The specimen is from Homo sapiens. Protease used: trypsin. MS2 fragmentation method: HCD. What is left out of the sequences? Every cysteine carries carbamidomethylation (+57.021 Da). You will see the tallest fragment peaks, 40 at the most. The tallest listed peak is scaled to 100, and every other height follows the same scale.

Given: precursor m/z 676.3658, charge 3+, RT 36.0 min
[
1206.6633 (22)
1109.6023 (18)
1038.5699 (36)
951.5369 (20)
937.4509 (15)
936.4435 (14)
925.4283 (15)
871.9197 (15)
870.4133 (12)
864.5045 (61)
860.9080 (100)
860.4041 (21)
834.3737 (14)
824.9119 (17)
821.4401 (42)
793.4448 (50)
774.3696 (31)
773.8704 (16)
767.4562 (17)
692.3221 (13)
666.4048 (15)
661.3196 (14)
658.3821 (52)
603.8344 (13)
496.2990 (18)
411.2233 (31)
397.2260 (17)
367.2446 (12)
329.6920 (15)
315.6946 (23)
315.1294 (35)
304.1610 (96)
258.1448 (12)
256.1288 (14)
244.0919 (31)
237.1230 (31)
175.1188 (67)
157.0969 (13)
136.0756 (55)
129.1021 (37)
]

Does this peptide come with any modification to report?
No, there is none to report.

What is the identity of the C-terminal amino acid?
Arginine (R)

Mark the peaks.
- 175.1188: y1 +R
- 496.2990: y4 +HAI
- 666.4048: y6 +AV
- 767.4562: y7 +T
- 864.5045: y8 +P
- 951.5369: y9 +S
- 1038.5699: y10 +S
- 1109.6023: y11 +A
- 1206.6633: y12 +P
- 603.8344: y12^2
- 367.2446: b3 +PIR
- 658.3821: b6 +PGH
- 329.6920: b6^2
- 821.4401: b7 +Y
- 411.2233: b7^2
- 793.4448: a7
- 256.1288: int PAS
- 136.0756: imm. Y

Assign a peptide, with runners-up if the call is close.
#1 PIRPGHYPASSPTAVHAIR	very likely